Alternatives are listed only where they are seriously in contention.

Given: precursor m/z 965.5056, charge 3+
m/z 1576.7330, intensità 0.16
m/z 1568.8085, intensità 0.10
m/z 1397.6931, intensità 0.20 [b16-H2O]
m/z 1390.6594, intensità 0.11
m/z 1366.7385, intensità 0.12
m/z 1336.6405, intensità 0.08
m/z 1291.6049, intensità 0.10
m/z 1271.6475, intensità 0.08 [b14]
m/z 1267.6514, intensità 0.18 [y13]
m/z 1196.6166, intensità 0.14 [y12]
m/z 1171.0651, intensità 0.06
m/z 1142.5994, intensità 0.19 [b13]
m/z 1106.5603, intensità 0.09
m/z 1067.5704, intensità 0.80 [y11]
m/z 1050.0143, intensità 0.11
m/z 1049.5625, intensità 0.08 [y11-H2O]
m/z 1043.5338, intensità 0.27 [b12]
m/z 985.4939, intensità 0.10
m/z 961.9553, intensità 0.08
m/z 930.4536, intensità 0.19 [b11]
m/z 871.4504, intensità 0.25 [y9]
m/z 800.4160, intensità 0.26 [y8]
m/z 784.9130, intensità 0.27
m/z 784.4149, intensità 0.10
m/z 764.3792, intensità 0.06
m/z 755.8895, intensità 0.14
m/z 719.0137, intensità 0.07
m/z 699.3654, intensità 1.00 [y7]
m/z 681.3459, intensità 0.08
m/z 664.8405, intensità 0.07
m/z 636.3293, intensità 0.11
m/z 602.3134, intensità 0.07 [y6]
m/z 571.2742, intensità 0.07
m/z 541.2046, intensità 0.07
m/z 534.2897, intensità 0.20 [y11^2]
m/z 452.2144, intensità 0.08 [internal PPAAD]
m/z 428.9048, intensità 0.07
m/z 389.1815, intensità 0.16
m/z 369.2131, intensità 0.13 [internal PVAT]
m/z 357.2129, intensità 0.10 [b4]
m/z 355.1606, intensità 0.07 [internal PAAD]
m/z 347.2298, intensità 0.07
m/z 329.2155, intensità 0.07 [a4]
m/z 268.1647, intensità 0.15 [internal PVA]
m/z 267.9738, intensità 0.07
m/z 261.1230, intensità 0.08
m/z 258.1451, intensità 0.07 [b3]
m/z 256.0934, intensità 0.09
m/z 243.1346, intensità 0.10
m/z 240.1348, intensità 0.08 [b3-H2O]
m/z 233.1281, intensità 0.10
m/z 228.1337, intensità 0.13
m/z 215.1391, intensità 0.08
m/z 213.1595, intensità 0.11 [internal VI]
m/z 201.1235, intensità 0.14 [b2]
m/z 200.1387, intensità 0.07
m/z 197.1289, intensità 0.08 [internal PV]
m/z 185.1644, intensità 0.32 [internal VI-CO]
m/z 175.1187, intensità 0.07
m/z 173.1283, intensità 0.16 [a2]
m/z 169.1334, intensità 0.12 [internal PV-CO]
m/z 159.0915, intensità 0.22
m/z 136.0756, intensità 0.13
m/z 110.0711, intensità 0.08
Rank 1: ISGVSGEGSGVIVEGSLVAEPVATPPAADTK, probability 99%
Modifications: none
Formula: C125H208N32O46
Monoisotopic mass: 2893.4920 Da
Bonds covered: 14 of 30
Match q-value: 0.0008
Taxon: Glycine max
Neutral mass: 2893.495 Da
Stretches of unproven order: I1-S2, S5-V11, G15-V18, P21-V22, P26-K31

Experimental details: Recorded for this sample: organism: Glycine max; material: soybean protein isolate; extract: alkaline extraction, acid precipitation, soluble at pH 7.2, ultrafiltration 3 kDa. Protein digestion was performed with trypsin. The instrument was Orbitrap Exploris 480, and the fragmentation method was HCD.